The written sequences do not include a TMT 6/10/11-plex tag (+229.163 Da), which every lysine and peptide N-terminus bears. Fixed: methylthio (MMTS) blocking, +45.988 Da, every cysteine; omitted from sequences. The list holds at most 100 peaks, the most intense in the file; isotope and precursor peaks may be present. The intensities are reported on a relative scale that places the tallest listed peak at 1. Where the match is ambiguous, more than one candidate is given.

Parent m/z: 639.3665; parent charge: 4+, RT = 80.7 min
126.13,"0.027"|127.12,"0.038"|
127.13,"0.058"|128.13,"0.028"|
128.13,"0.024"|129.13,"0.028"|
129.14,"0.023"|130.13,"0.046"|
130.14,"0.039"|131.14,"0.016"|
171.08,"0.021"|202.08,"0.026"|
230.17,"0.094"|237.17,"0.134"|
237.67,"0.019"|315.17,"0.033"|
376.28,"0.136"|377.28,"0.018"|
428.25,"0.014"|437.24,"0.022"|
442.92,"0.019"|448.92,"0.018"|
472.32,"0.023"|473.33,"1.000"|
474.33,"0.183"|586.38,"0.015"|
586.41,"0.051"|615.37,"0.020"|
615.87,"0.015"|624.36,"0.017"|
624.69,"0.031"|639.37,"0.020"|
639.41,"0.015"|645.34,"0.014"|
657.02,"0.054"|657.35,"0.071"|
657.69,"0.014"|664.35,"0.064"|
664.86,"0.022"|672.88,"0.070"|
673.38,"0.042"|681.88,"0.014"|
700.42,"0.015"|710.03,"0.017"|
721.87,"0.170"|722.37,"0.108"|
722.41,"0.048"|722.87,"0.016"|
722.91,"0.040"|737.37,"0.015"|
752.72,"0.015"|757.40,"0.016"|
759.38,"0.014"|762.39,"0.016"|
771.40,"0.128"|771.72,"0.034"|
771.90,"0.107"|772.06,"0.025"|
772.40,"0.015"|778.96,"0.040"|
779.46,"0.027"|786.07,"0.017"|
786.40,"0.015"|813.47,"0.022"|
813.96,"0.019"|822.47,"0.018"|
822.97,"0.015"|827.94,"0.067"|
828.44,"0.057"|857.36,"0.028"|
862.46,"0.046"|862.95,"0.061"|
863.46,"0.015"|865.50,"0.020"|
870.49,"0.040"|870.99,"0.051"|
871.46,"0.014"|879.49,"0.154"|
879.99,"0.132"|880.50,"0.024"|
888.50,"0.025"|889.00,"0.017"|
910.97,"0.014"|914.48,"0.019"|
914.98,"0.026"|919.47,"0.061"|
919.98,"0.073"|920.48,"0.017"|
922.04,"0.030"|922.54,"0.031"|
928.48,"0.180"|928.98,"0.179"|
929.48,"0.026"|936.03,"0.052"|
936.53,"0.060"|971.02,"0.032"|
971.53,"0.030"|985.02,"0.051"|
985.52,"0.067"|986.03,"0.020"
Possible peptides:
1. S[Phospho]ASSTNLKDVLSNLIPK | 0.90
2. SAS[Phospho]STNLKDVLSNLIPK | 0.05
Precursor error: -0.7 ppm | Protein: Citrate synthase, mitochondrial (Cs, Q9CZU6) | Residues: 27-43 | Organism: Mus musculus
Assigned peaks for the first candidate: y(1) (376.28), y(2) (473.33), y(2)²⁺ (237.17), y(3) (586.41), b(6) (857.36), b(8)²⁺ (664.35), b(9)²⁺ (721.87), b(10)²⁺ (771.40), b(11)²⁺ (827.94), b(12)²⁺ (871.46), b(13)²⁺ (928.48), b(14)²⁺ (985.02), b(5)-H3PO4 (645.34), b(6)-H3PO4 (759.38), b(8)-H3PO4²⁺ (615.37), b(9)-H3PO4²⁺ (672.88), b(10)-H3PO4²⁺ (722.41), b(10)-H2O²⁺ (762.39), b(11)-H3PO4²⁺ (778.96), b(12)-H3PO4²⁺ (822.47), b(12)-H2O²⁺ (862.46), b(13)-H3PO4²⁺ (879.49), b(13)-H2O²⁺ (919.47), b(14)-H3PO4²⁺ (936.03), precursor⁴⁺ (639.37), int(SN) (202.08), int(LSN) (315.17), int(LSNL) (428.25), int(LKD) (586.38), int(NLKD) (700.42), tag ion (230.17), reporter (126.13), reporter (127.12), reporter (127.13), reporter (128.13), reporter (128.13), reporter (129.13), reporter (129.14), reporter (130.13), reporter (130.14), reporter (131.14), y(2)²⁺ M+1 (237.67), y(1) M+1 (377.28), y(2) M+1 (474.33), b(8)-H3PO4²⁺ M+1 (615.87), b(8)²⁺ M+1 (664.86), b(9)-H3PO4²⁺ M+1 (673.38), b(9)²⁺ M+1 (722.37), b(9)²⁺ M+2 (722.87), b(10)-H3PO4²⁺ M+1 (722.91), b(10)²⁺ M+1 (771.90), b(10)²⁺ M+2 (772.40), b(11)-H3PO4²⁺ M+1 (779.46), b(12)-H3PO4²⁺ M+1 (822.97), b(11)²⁺ M+1 (828.44), b(12)-H2O²⁺ M+1 (862.95), b(12)-H2O²⁺ M+2 (863.46), b(13)-H3PO4²⁺ M+1 (879.99), b(13)-H3PO4²⁺ M+2 (880.50), b(13)-H2O²⁺ M+1 (919.98), b(13)-H2O²⁺ M+2 (920.48), b(13)²⁺ M+1 (928.98), b(13)²⁺ M+2 (929.48), b(14)-H3PO4²⁺ M+1 (936.53), b(14)²⁺ M+1 (985.52), b(14)²⁺ M+2 (986.03)

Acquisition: Origin (species): Mus musculus. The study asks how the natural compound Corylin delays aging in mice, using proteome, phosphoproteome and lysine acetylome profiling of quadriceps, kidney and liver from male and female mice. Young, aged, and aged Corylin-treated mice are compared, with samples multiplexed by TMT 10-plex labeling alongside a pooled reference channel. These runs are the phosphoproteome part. Conditions of this sample: strain: C57BL/6J; material: quadriceps muscle; extract: TiO2 phosphopeptide enrichment (acetyl-lysine flow-through); sex: female; mixed groups: young, aged, aged + Corylin, pooled reference. The enzyme used for digestion was trypsin. Analysis was carried out on Orbitrap Fusion Lumos.